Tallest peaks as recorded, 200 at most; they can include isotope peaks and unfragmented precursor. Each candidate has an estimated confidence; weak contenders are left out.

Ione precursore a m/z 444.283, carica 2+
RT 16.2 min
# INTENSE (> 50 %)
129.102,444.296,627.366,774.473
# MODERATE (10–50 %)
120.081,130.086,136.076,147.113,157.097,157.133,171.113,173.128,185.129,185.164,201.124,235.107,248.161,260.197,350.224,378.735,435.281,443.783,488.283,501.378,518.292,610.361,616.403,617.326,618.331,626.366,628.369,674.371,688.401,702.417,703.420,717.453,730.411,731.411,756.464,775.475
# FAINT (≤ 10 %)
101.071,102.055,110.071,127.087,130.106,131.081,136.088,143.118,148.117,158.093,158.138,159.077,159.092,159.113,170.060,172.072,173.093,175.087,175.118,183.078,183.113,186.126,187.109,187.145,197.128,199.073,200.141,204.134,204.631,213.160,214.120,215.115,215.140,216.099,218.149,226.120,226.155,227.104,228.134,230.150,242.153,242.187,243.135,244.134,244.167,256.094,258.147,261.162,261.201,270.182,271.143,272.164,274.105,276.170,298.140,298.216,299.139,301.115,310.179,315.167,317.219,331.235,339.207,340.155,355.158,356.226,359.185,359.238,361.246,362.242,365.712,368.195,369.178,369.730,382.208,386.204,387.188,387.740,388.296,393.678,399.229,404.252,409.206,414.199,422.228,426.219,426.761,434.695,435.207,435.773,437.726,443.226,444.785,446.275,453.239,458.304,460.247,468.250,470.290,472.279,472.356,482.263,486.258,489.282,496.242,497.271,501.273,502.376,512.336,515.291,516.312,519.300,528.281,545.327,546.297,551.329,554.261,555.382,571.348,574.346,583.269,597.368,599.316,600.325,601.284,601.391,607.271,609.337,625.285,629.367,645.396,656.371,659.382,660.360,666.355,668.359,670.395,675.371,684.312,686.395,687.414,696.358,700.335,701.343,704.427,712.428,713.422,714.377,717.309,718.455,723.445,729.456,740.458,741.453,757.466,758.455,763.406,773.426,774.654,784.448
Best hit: LGTDIKIK
Match confidence: 99%
PTMs: none; Monoisotopic mass: 886.5488 Da; Share of listed intensity explained: 34%; Backbone bonds with an ion: 7 of 7; From protein: cytochrome-c oxidase (Celly_2050, F0RE97); Residues whose order the peaks leave open: none
Marked peaks: y1-H2O (129.102), y1-NH3 (130.086), y1-H2O iso1 (130.106), a2 (143.118), y1 (147.113), y1 iso1 (148.117), b2 (171.113), y2-H2O (242.187), a3 (244.167), int. GTD-H2O (256.094), y2 (260.197), y2 iso1 (261.201), b3 (272.164), int. GTD (274.105), y6-H2O 2+ (350.224), b4-H2O (369.178), y7-H2O 2+ (378.735), b4 (387.188), y7 2+ (387.740), y3 (388.296), precursor-H2O 2+ (435.281), precursor-NH3 2+ (435.773), b5-H2O (482.263), y4 (501.378), b6-H2O (610.361), y5 (616.403), y6 (717.453), y6 iso1 (718.455), b7-H2O (723.445), y7-H2O (756.464), y7-H2O iso1 (757.466), y7 (774.473), y7 iso1 (775.475)

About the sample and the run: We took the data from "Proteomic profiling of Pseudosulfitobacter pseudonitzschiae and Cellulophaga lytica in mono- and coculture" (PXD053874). Species in the dataset: Cellulophaga lytica and Pseudosulfitobacter pseudonitzschiae. The sample: material: cells from agar colonies; medium: RMAR agar (1.2% agar). The proteins were cleaved with trypsin. Instrument: Orbitrap Exploris 480; fragmentation: HCD.